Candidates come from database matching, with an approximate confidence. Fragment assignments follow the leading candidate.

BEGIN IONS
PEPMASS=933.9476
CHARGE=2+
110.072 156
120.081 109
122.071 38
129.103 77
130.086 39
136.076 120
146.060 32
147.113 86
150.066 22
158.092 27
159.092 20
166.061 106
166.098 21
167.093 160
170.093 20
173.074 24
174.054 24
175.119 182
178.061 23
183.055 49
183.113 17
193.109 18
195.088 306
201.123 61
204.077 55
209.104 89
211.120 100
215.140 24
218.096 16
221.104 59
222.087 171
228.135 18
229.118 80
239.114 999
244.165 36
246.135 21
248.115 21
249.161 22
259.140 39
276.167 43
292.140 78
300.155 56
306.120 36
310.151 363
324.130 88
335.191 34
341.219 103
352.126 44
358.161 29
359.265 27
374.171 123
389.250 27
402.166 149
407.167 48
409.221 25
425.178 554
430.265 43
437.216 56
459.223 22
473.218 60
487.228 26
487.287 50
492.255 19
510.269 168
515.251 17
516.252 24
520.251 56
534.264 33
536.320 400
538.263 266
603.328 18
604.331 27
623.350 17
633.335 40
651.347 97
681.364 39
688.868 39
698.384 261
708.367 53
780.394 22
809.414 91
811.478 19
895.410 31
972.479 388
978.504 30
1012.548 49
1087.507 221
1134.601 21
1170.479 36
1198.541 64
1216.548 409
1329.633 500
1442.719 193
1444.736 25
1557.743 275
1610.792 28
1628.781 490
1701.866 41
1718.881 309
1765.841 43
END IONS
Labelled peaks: y1 +R = 175.119 | y2 +T = 276.167 | y3 +I = 389.250 | y4 +F = 536.320 | y6 +GD = 708.367 | y7 +T = 809.414 | y8 +Y = 972.479 | y9 +D = 1087.507 | y11 +IE = 1329.633 | y12 +I = 1442.719 | y13 +D = 1557.743 | y14 +A = 1628.781 | y15 +H = 1765.841 | b2 +TH = 239.114 | b3 +A = 310.151 | b4 +D = 425.178 | b5 +I = 538.263 | b6 +I = 651.347 | b7 +E = 780.394 | b8 +D = 895.410 | b11 +YTG = 1216.548 | y1-NH3 = 158.092 | y2-NH3 = 259.140 | b2-H2O = 221.104 | b3-H2O = 292.140 | b4-H2O = 407.167 | b5-H2O = 520.251 | b6-H2O = 633.335 | b11-H2O = 1198.541 | a2 = 211.120 | a5 = 510.269 | a6 = 623.350 | int. DI-CO = 201.123 | int. HA = 209.104 | int. IT = 215.140 | int. DI = 229.118 | int. ADI = 300.155 | int. HAD = 324.130 | int. IED = 358.161 | int. HADI = 437.216 | immonium H = 110.072 | immonium F = 120.081 | immonium Y = 136.076
Assignment: THADIIEDYTGDFITR (almost certain)
Modified residues: none
Chemical formula: C82H123N21O29
Monoisotopic mass: 1865.8796 Da
Mass error: +0.6 ppm
Share of listed intensity explained: 69%
Order taken from the database: none

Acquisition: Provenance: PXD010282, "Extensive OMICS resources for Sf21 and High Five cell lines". Species in the dataset: Spodoptera frugiperda and Trichoplusia ni. Experimental condition: strain: Sf21; material: cells; extract: tryptic peptides, high pH reversed-phase prefractionated; method: MaxQuant Andromeda peak list, HCD FTMS. Protease: trypsin. These are deconvoluted peaks, so an ion of higher charge, the precursor included, can appear at its 1+ m/z.